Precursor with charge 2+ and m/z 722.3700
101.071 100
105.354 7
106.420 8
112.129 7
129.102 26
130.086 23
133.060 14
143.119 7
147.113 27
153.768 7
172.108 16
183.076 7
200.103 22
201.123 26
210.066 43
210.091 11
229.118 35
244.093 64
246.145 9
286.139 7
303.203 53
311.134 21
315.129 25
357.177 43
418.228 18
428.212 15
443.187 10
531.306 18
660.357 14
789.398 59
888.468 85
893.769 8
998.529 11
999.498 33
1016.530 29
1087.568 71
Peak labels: 147.113 is y1 +K | 303.203 is y3 +GV | 418.228 is y4 +D | 660.357 is y6 +EL | 789.398 is y7 +E | 888.468 is y8 +V | 1016.530 is y9 +Q | 1087.568 is y10 +A | 229.118 is b2 +ID | 357.177 is b3 +Q | 428.212 is b4 +A | 129.102 is y1-H2O | 130.086 is y1-NH3 | 999.498 is y9-NH3 | 201.123 is a2 | 172.108 is internal QA-CO | 200.103 is internal QA | 244.093 is internal DQ | 286.139 is internal LDG | 315.129 is internal DQA | 443.187 is internal DQAQ | 101.071 is imm Q
Peptide matches:
1. IDQAQVEELDGVK (0.99)
PTMs: none
Theoretical neutral mass: 1442.7253 Da
Precursor mass error: +0.1 ppm
Share of listed intensity explained: 82%
Backbone bonds with an ion: 9 of 12
Measured neutral mass: 1442.725 Da

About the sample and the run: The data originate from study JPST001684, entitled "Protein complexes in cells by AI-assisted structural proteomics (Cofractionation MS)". Derived from Bacillus subtilis subsp. subtilis str. 168. The sample: strain: 168. The proteins underwent trypsin digestion. Instrument for these spectra: Q Exactive.